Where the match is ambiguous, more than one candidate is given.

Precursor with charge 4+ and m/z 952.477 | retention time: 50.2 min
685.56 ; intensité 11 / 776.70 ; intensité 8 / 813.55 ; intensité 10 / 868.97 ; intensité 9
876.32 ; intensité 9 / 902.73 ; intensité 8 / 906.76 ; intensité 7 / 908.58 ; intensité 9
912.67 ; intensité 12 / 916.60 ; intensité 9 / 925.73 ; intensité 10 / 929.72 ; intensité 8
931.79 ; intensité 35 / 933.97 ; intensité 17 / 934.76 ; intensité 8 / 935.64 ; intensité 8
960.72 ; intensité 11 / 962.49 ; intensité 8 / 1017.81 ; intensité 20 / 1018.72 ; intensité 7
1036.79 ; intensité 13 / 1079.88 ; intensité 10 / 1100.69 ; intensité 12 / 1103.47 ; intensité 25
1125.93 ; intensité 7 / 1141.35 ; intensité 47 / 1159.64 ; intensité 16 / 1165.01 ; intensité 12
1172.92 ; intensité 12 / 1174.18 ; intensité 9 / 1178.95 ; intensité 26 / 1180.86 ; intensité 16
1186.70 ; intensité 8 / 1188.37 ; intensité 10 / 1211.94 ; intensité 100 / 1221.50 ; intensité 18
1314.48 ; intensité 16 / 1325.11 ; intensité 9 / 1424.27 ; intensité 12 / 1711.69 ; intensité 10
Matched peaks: 685.56 (y6); 813.55 (y7); 916.60 (b8-17); 960.72 (y8); 962.49 (b16^2); 1017.81 (y9); 1018.72 (y9 isotope); 1079.88 (b27^3); 1100.69 (b18^2); 1103.47 (b28^3); 1141.35 (b29^3); 1159.64 (b10); 1165.01 (b19^2); 1178.95 (b30^3); 1180.86 (y10); 1186.70 (y30^3); 1211.94 (b31^3); 1221.50 (b20^2); 1314.48 (b22^2); 1325.11 (y22^2); 1424.27 (b24^2)
Putative peptide: HLVDEPQNLIKQNC[Trioxidation]DQFEKLGEYGFQNALIVR
Assignment confidence: 75%
Precursor neutral mass: 3805.879 Da

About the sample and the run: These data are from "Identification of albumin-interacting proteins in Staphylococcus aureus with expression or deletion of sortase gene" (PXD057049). Sample origin: Staphylococcus aureus. Proteolysis was carried out with trypsin. The measurements used LTQ Orbitrap Elite as the mass spectrometer and CID for fragmentation. Fragment masses are of low resolution, good to about 0.5 m/z.